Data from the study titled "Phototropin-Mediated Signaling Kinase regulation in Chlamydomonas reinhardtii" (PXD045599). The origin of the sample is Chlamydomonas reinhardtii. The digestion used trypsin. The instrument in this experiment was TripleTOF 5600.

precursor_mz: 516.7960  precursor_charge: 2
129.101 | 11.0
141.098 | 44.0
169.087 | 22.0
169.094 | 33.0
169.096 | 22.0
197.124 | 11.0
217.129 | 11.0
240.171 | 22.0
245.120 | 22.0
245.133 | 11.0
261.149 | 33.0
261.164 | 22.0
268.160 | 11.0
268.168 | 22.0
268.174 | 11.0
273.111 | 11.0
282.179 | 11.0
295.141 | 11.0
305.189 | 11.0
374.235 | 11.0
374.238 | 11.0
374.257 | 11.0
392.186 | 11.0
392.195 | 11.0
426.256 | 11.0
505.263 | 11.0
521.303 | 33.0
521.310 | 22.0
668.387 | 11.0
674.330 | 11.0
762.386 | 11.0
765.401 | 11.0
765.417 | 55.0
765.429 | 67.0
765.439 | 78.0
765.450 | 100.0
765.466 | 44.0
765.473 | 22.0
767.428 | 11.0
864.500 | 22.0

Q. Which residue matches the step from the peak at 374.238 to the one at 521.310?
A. The step is 147.072; phenylalanine (F) has residue mass 147.068 and matches it.

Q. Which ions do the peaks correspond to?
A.
374.238	y4
521.310	y5 +F
668.387	y6 +F
765.429	y7 +P
864.500	y8 +V
169.096	b2 +AP
268.168	b3 +V
129.101	y1-H2O
240.171	a3

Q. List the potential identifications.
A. {"APVPFFIGGK": "99%"}

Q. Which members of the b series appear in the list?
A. b2 and b3.

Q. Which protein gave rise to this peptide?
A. phosphoglycerate mutase (2,3-diphosphoglycerate-independent) (CHLRE_06g272050v5, A8HVU5), residues 574 to 583 (shared; other genes: 1).

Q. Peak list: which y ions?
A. y4, y5, y6, y7 and y8.